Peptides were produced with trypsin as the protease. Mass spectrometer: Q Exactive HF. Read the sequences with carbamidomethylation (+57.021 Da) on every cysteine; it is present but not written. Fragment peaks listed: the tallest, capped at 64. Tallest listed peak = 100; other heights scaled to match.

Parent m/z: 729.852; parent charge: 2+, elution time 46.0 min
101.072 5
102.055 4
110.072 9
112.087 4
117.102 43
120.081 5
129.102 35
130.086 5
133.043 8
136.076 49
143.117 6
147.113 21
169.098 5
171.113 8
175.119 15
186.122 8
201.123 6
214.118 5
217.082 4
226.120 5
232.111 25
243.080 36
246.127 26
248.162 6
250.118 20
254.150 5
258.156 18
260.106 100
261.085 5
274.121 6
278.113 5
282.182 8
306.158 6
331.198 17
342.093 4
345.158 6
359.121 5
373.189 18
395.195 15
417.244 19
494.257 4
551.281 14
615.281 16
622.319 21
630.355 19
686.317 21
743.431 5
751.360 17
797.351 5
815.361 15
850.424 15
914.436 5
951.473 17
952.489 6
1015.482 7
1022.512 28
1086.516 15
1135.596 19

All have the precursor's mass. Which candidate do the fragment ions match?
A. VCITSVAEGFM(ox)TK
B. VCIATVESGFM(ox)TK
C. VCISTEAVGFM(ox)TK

Choice B (VCIATVESGFM(ox)TK). Matches among the b and y ions: 6 for A, 10 for B and 6 for C.

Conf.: 99%
Peak identities: 147.113 (y1); 248.162 (y2); 395.195 (y3); 686.317 (y6); 815.361 (y7); 914.436 (y8); 1015.482 (y9); 1086.516 (y10); 260.106 (b2); 373.189 (b3); 129.102 (y1-H2O); 130.086 (y1-NH3); 331.198 (y3-CH4SO); 622.319 (y6-CH4SO); 751.360 (y7-CH4SO); 797.351 (y7-H2O); 951.473 (y9-CH4SO); 1022.512 (y10-CH4SO); 1135.596 (y11-CH4SO); 232.111 (a2); 345.158 (int(CIA)); 102.055 (imm. E); 120.081 (imm. F); 133.043 (imm. C(cam))